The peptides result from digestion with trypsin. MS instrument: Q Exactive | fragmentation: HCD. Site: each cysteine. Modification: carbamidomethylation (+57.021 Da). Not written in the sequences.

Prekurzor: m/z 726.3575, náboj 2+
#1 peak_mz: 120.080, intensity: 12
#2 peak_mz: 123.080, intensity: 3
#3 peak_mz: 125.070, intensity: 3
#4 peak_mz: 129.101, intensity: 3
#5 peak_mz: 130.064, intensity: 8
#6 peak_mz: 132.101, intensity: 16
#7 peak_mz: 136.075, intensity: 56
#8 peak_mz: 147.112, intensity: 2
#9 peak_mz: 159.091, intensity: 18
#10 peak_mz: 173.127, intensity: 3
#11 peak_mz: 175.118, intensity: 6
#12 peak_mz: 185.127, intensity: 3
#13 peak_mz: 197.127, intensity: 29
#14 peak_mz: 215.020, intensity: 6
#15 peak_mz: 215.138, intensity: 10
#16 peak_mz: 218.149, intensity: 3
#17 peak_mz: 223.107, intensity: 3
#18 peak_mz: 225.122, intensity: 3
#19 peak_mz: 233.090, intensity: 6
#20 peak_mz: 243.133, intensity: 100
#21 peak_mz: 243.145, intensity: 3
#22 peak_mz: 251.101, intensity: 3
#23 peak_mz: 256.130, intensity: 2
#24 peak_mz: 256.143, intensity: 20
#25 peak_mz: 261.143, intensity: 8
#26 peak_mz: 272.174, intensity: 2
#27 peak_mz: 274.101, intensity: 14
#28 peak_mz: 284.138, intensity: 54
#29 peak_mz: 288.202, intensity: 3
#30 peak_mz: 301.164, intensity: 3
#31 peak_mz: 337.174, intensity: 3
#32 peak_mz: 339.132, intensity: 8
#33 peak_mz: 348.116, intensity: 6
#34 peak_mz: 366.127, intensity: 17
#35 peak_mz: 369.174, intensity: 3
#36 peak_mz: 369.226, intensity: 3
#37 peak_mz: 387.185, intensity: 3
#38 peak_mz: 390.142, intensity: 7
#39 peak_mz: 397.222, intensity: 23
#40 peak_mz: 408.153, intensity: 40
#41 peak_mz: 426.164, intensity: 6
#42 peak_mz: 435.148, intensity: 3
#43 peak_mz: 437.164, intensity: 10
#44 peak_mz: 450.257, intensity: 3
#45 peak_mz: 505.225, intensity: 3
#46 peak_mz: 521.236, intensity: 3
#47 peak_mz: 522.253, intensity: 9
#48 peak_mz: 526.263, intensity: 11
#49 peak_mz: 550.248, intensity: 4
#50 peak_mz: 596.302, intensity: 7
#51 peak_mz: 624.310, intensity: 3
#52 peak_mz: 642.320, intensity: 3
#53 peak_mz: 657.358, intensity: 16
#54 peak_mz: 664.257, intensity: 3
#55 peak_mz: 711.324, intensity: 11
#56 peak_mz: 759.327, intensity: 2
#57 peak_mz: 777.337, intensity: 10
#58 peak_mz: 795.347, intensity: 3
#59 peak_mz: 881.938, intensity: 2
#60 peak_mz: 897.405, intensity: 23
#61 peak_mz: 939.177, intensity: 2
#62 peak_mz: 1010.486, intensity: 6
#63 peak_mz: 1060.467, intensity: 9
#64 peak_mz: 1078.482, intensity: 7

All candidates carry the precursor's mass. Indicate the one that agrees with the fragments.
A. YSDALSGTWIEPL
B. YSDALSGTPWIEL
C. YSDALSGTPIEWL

Candidate B, YSDALSGTPWIEL.

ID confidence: 99%
Annotated peaks: 132.101 y1 | 136.075 immonium Y | 159.091 immonium W | 185.127 int AL | 223.107 a2 | 233.090 b2-H2O | 243.133 y2-H2O | 251.101 b2 | 256.130 int GTP | 256.143 int PW-CO | 261.143 y2 | 274.101 int SDA | 284.138 int PW | 348.116 b3-H2O | 366.127 b3 | 387.185 int SDAL | 397.222 int PWI | 437.164 b4 | 522.253 a5 | 526.263 int PWIE | 550.248 b5 | 657.358 y5 | 777.337 b8-H2O | 795.347 b8 | 1060.467 b10-H2O | 1078.482 b10